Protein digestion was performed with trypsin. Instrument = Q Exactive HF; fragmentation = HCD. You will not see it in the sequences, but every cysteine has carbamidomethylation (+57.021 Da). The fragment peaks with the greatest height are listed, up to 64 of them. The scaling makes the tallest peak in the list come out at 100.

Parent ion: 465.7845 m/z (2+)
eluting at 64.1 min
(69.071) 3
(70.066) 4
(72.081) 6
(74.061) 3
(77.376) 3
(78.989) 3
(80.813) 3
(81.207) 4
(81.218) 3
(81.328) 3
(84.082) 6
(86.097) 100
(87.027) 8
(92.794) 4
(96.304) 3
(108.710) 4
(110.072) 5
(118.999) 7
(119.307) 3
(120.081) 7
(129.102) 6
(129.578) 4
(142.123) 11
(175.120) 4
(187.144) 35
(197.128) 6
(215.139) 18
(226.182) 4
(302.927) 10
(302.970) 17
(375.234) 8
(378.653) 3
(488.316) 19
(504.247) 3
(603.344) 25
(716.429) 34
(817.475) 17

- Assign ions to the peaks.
  imm. T = 74.061 | imm. L/I = 86.097 | y(1) = 175.120 | a(2) = 187.144 | b(2)-18 = 197.128 | b(2) = 215.139 | y(3) = 375.234 | y(4) = 488.316 | y(5) = 603.344 | y(6) = 716.429 | y(7) = 817.475

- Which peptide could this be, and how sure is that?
  ITLDLLSR, very strong